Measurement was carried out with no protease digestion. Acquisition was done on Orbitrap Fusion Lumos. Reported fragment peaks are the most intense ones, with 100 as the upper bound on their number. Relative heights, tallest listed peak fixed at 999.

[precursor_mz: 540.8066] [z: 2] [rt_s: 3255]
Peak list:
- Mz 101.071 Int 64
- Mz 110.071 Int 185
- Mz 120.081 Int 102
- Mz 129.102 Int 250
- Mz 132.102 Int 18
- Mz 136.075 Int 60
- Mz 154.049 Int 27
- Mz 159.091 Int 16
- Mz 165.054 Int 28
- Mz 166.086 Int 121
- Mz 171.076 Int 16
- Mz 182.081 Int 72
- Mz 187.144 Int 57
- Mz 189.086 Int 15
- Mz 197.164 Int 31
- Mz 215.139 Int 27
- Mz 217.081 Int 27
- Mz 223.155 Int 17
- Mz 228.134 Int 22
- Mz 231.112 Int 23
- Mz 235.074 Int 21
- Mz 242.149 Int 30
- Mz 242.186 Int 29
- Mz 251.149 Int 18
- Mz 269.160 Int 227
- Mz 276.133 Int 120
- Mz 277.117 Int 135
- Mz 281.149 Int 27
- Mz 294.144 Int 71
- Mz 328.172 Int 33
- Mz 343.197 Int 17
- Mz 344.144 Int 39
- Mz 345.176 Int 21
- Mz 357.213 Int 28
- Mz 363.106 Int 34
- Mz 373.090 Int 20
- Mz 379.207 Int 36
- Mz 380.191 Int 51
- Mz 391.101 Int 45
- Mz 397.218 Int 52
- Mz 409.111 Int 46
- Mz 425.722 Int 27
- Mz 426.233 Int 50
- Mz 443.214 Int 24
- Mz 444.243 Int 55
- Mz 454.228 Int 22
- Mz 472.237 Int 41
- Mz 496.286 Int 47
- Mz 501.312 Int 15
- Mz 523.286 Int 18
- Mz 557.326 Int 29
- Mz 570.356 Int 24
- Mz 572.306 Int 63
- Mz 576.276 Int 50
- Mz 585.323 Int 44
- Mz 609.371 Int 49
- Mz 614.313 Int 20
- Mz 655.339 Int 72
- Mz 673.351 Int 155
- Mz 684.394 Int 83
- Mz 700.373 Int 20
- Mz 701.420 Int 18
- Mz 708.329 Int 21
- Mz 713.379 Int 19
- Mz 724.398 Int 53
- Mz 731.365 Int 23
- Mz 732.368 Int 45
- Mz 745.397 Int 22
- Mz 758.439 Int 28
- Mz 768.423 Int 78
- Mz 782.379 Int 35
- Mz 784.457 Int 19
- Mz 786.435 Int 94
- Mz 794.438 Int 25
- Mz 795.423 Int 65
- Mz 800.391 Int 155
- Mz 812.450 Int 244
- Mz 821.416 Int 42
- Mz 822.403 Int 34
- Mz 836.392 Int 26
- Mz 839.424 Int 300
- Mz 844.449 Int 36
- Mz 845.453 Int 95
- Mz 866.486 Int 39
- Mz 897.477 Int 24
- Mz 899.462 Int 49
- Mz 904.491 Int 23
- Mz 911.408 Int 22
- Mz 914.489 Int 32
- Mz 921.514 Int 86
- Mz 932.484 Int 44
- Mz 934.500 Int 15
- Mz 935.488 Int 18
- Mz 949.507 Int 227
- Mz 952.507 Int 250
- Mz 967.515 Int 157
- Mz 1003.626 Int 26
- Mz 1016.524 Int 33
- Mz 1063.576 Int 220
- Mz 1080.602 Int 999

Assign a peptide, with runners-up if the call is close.
KLDDIVQHI
Confidence in the match: high
Close rivals: none found

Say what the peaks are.
- precursor, 1080.602
- y7, 839.424
- y8, 952.507
- b7, 812.450
- y2, 269.160
- b8, 949.507
- imm H, 110.071
- a8, 921.514
- b6, 684.394
- b7-17, 795.423
- imm Q, 101.071
- a4, 444.243
- y6, 724.398
- y3, 397.218
- y3-17, 380.191
- y5, 609.371
- y4, 496.286
- b8-17, 932.484
- b5, 585.323
- y7-18, 821.416
- b4, 472.237
- int(LDD), 344.144
- y3-18, 379.207
- y7-17, 822.403
- a5, 557.326
- b2, 242.186
- b3, 357.213
- b7-18, 794.438
- int(DDIV), 443.214
- b4-18, 454.228
- a7, 784.457
- y1, 132.102
- y2-18, 251.149
- y8-17, 935.488
- y8-18, 934.500

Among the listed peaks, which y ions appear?
y1, y2, y3, y4, y5, y6, y7 and y8.